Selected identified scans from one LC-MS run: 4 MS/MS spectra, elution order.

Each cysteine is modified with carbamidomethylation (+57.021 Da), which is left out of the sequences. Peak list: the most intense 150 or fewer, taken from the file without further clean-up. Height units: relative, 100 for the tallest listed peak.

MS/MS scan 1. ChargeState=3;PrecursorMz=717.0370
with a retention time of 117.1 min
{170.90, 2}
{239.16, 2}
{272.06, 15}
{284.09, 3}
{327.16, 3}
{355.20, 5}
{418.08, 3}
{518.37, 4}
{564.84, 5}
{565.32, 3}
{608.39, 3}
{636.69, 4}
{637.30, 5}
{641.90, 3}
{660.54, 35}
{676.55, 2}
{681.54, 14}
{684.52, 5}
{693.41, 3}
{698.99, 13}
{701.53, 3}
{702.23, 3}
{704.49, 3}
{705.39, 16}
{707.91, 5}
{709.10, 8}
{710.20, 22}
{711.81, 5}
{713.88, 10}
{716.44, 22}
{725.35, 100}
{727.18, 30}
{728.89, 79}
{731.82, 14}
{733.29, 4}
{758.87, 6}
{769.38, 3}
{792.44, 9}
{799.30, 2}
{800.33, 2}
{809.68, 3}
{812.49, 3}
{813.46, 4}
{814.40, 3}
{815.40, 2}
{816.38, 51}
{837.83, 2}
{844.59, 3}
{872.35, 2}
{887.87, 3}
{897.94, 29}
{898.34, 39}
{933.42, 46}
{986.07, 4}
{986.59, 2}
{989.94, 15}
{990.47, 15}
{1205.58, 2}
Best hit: VALAYDDEGSGPYLVDLSHK
Certainty: probable, 90%
Matched peaks: 355.20 b4+, 518.37 b5+, 564.84 y10++, 608.39 y11++, 660.54 y18+++, 681.54 y6-NH3+, 701.53 y13++, 758.87 y14++, 816.38 y15++, 898.34 y16++, 933.42 y17++ or b18++, 990.47 y18++

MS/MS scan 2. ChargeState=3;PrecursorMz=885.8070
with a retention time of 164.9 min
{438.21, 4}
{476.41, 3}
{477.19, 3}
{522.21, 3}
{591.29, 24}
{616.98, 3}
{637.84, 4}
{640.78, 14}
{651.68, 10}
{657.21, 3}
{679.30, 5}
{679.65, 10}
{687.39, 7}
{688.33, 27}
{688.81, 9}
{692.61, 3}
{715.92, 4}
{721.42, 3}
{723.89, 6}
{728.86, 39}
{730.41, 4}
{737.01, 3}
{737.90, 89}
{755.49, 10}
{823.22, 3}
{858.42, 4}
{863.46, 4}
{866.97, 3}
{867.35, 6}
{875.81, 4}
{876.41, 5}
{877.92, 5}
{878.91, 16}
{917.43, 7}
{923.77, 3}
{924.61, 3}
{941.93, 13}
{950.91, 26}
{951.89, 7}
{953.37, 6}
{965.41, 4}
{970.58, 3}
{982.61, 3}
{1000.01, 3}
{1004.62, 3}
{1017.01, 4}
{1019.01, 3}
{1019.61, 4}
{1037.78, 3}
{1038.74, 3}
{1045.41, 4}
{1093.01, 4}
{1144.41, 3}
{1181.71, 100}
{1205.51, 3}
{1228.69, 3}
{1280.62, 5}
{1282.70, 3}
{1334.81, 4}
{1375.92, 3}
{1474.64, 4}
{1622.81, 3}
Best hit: NIAMHIAATNPAGIVPDDVPADLLAR
Certainty: probable, 90%
Matched peaks: 591.29 y11++, 640.78 y12++, 679.65 b14-H2O++, 688.33 b14++, 728.86 b15-H2O++, 737.90 b15++, 755.49 y7+, 866.97 y17++, 917.43 y18++, 941.93 b19-H2O++, 950.91 b19++, 1181.71 y11+, 1280.62 y12+, 1474.64 b15+

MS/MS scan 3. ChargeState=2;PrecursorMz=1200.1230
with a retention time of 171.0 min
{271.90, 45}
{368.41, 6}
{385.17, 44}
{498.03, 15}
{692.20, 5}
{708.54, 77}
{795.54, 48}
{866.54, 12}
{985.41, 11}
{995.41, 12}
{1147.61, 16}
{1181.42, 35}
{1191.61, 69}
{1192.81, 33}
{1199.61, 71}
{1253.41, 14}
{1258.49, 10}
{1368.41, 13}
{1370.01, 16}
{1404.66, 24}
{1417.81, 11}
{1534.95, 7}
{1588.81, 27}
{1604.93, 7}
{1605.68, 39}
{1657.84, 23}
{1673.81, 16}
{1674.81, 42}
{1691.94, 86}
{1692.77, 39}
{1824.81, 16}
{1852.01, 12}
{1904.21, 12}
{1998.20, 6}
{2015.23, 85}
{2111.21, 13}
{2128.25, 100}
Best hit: FSEVLGSLAENAGEEASPLLIPR
Certainty: probable, 90%
Matched peaks: 271.90 y2+, 368.41 y3-NH3+, 385.17 y3+, 498.03 y4+, 692.20 a7+, 708.54 y6+, 795.54 y7+, 866.54 y8+, 995.41 y9+, 1147.61 b11+, 1181.42 y11+, 1191.61 precursor-H2O++, 1258.49 b13-NH3+, 1404.66 b14+, 1604.93 b16+, 1673.81 b17-H2O+, 1674.81 b17-NH3+, 1691.94 b17+, 1692.77 b17+ isotope, 1998.20 b20-NH3+, 2015.23 b20+, 2111.21 b21-NH3+, 2128.25 b21+

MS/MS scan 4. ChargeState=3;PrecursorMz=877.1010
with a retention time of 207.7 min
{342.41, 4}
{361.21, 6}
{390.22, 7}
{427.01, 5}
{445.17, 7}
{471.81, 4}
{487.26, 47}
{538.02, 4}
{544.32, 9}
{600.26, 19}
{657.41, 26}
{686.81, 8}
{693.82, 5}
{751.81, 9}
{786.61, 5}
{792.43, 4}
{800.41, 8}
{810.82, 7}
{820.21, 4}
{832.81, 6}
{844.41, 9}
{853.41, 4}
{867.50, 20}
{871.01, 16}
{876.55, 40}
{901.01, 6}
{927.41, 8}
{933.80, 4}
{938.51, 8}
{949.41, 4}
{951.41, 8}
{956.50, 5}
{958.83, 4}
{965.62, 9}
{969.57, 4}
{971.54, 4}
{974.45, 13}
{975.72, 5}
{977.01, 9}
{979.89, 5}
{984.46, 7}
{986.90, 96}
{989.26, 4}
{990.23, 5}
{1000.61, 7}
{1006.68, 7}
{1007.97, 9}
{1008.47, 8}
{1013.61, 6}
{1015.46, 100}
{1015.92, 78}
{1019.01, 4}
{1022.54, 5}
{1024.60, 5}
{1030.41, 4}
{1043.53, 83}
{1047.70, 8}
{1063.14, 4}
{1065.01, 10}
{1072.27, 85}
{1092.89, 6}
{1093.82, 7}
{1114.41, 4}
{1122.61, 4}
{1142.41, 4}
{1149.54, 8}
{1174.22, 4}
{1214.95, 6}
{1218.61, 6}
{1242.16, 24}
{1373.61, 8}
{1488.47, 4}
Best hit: TTELVIPGYAAAIAGDVEEELPGWK
Certainty: probable, 90%
Matched peaks: 390.22 y3+, 445.17 b4+, 487.26 y4+, 544.32 b5+, 600.26 y5+, 657.41 b6+, 686.81 b14++, 938.51 y18++, 956.50 b9-H2O+, 974.45 b9+, 986.90 y19++, 1015.46 b20++, 1043.53 y20++, 1072.27 b21++, 1149.54 y22++ or b23++, 1242.16 b24++

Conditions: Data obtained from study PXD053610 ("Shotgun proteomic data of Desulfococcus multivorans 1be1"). Source organism: Desulfococcus multivorans DSM 2059. Cell pellets lysed in urea/thiourea buffer, reduced (DTT), alkylated (iodoacetamide), trypsin in-solution digest; nanoLC trap-column with 25 cm C18, 240-min gradient; captive spray ESI, amaZon speed ETD ion trap, positive mode, top-20 MS/MS. The peptides result from digestion with trypsin. Data acquired on Bruker Daltonics amaZon series. Expect fragment mass errors of up to 0.5 m/z.